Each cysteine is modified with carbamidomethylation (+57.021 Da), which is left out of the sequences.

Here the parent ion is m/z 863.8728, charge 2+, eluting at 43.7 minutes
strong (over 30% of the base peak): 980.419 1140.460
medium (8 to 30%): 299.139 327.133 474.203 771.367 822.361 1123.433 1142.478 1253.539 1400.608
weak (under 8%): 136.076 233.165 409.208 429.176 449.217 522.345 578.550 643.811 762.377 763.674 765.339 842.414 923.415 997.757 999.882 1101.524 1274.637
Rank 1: YYFICGTGGCVNGMK
Certainty: 99%
Modifications: only the fixed ones; Elemental formula: C75H111N19O22S3; Monoisotopic mass: 1725.7313 Da; Mass error: -0.2 ppm; Bond coverage: 8 of 14; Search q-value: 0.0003; Observed mass: 1725.731 Da
Peaks accounted for:
1140.460	y11
980.419	y10
1253.539	y12
822.361	y8
1400.608	y13
327.133	b2
474.203	b3
299.139	a2
1123.433	y11-NH3
923.415	y9
449.217	y4
765.339	y7
136.076	Y immonium

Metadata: The protein sample was treated with trypsin for digestion. Mass spectrometer: Q Exactive.